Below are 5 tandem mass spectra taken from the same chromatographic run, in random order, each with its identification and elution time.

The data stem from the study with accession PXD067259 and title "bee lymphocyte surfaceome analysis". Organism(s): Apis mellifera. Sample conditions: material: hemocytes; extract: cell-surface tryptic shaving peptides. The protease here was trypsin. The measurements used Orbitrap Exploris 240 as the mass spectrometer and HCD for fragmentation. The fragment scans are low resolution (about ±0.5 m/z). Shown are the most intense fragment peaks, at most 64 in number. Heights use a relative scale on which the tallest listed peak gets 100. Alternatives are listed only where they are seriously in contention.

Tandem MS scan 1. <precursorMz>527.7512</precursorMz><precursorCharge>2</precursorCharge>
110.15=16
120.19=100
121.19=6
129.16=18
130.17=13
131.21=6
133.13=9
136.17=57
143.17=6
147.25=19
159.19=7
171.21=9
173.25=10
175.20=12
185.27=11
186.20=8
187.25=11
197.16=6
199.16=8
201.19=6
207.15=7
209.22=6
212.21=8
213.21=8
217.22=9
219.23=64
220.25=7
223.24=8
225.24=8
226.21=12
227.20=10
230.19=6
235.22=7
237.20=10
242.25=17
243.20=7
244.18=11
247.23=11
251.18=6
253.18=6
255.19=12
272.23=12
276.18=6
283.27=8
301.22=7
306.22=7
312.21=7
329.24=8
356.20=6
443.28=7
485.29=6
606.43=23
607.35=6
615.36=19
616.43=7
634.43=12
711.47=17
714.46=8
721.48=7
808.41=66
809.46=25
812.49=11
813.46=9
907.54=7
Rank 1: FVSDYNGPR
Estimated probability: 99%
Lower-ranked matches: none found
Marked peaks:
  136.17 imm(Y)
  175.20 y(1)
  219.23 a(2)
  230.19 b(2)-NH3
  247.23 b(2)
  255.19 y(2)-NH3
  272.23 y(2)
  306.22 a(3)
  312.21 y(3)-NH3
  329.24 y(3)
  443.28 y(4)
  606.43 y(5)
  607.35 y(5) isotope
  721.48 y(6)
  808.41 y(7)
  809.46 y(7) isotope
  907.54 y(8)
Eluted at 12.5 min

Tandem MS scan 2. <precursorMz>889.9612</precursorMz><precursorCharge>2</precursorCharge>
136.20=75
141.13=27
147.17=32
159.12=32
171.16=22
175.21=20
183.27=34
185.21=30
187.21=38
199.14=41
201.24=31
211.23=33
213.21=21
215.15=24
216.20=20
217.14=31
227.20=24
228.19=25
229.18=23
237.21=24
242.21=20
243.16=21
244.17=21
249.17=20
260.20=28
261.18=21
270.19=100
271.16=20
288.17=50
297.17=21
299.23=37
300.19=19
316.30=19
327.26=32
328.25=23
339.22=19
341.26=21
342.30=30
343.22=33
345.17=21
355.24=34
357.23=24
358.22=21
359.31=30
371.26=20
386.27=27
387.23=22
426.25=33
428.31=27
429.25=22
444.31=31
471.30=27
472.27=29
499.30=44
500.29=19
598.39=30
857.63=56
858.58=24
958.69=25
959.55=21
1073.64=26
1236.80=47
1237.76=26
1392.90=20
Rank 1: ASEVGVYDTPSSNIVLK
Estimated probability: 99%
Lower-ranked matches: none found
Marked peaks:
  136.20 imm(Y)
  141.13 b(2)-H2O
  147.17 y(1)
  159.12 b(2)
  242.21 y(2)-H2O
  243.16 y(2)-NH3
  260.20 y(2) or a(3)
  270.19 b(3)-H2O
  288.17 b(3)
  341.26 y(3)-H2O
  342.30 y(3)-NH3
  359.31 y(3)
  387.23 b(4)
  426.25 b(5)-H2O
  444.31 b(5)
  472.27 y(4)
  857.63 y(8)
  858.58 y(8) isotope
  958.69 y(9)
  1073.64 y(10)
  1236.80 y(11)
  1237.76 y(11) isotope
  1392.90 y(13)
Eluted at 31.0 min

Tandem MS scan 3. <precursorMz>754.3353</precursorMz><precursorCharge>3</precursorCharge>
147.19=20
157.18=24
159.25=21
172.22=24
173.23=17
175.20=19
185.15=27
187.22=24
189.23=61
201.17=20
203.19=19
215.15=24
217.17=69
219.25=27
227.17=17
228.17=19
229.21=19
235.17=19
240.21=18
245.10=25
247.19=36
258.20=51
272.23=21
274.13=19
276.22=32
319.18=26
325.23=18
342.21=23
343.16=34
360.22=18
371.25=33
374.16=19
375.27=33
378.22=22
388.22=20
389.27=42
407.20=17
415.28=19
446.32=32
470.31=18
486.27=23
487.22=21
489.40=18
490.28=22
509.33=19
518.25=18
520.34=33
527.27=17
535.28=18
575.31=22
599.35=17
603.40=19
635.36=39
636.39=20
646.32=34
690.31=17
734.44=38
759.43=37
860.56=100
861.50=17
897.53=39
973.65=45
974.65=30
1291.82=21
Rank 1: SDGNLGYDALNDEYVDMIEK
Estimated probability: 99%
Lower-ranked matches: none found
Marked peaks:
  147.19 y(1)
  175.20 a(2)
  185.15 b(2)-H2O
  203.19 b(2)
  258.20 y(2)-H2O
  276.22 y(2)
  371.25 y(3)-H2O
  374.16 b(4)
  389.27 y(3)
  470.31 b(5)-NH3
  520.34 y(4)
  527.27 b(6)-NH3
  635.36 y(5)
  636.39 y(5) isotope
  690.31 b(7)-NH3
  734.44 y(6)
  897.53 y(7)
Eluted at 44.9 min

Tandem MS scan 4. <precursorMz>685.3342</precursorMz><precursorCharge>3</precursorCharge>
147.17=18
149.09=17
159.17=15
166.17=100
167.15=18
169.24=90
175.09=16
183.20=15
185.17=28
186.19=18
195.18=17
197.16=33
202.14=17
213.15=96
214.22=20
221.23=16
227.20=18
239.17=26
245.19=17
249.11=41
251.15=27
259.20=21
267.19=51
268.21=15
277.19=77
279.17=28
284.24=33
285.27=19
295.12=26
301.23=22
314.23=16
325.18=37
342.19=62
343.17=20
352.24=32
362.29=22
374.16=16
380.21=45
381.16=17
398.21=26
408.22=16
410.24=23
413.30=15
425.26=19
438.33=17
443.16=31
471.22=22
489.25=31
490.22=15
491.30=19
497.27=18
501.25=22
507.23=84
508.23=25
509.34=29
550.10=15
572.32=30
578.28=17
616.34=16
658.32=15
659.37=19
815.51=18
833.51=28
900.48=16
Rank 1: EHLEKPVPVSNVFAPDEM(ox)
Estimated probability: 99%
Lower-ranked matches: none found
Marked peaks:
  166.17 y(1)
  239.17 a(2)
  249.11 b(2)-H2O
  267.19 b(2)
  295.12 y(2)
  352.24 a(3)
  380.21 b(3)
  410.24 y(3)
  489.25 y(4)-H2O
  491.30 b(4)-H2O
  507.23 y(4)
  508.23 y(4) isotope
  509.34 b(4)
  578.28 y(5)
  815.51 b(7)-H2O
  833.51 b(7)
Eluted at 30.8 min

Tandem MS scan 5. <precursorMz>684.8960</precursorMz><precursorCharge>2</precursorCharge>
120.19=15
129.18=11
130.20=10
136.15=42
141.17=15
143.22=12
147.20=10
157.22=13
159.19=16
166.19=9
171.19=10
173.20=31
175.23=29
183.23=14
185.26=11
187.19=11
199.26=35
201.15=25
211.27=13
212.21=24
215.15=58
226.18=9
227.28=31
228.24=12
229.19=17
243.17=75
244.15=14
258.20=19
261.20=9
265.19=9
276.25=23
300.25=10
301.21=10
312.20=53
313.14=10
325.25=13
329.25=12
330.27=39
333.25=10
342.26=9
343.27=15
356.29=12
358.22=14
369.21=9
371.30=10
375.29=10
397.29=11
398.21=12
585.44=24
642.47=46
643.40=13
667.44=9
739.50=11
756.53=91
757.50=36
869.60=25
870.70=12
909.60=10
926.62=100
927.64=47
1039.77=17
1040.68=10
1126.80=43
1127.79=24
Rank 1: LESLGINGPLVTR
Estimated probability: 99%
Lower-ranked matches: none found
Marked peaks:
  157.22 y(1)-H2O
  175.23 y(1)
  215.15 a(2)
  243.17 b(2)
  258.20 y(2)-H2O
  276.25 y(2)
  312.20 b(3)-H2O
  330.27 b(3)
  375.29 y(3)
  585.44 y(5)
  642.47 y(6)
  643.40 y(6) isotope
  739.50 y(7)-NH3
  756.53 y(7)
  757.50 y(7) isotope
  869.60 y(8)
  870.70 y(8) isotope
  909.60 y(9)-NH3
  926.62 y(9)
  927.64 y(9) isotope
  1039.77 y(10)
  1040.68 y(10) isotope
  1126.80 y(11)
  1127.79 y(11) isotope
Eluted at 34.6 min